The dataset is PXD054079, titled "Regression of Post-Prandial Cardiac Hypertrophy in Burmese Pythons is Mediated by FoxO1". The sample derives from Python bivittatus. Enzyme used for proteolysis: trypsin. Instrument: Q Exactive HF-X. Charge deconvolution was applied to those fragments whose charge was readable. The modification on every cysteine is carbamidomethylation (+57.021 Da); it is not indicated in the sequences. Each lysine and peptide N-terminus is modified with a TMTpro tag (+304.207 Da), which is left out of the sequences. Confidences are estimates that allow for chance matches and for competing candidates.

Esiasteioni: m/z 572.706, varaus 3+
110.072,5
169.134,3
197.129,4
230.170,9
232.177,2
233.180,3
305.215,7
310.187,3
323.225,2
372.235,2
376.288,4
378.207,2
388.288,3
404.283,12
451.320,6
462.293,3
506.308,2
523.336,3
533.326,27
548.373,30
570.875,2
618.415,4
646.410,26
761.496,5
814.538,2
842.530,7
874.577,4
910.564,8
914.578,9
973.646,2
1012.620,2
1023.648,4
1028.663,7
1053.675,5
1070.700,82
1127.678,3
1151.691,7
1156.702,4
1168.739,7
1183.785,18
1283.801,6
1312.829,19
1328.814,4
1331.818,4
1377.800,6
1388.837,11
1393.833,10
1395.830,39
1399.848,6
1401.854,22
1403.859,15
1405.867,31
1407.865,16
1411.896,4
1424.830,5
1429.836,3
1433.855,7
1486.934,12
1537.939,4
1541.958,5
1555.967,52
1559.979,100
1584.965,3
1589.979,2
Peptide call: VEIPVLGRPK
Match confidence: 0.99
Formula: C67[13C]14H140N16[15N]4O19; Theoretical neutral mass: 1715.0955 Da; Matched intensity: 37%; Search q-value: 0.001; Taxon: Python bivittatus; Order not fixed by the main ion series: G7-R8
Annotated peaks: 451.32 -> y1+ | 548.37 -> y2+ | 761.50 -> y4+ | 874.58 -> y5+ | 973.65 -> y6+ | 1070.70 -> y7+ | 1183.79 -> y8+ | 1312.83 -> y9+ | 404.28 -> b1+ | 533.33 -> b2+ | 646.41 -> b3+ | 842.53 -> b5+ | 1168.74 -> b8+ | 1053.68 -> y7-NH3+ | 376.29 -> a1+ | 618.42 -> a3+ | 814.54 -> a5+ | 523.34 -> int. PVLGR | 305.22 -> cleaved tag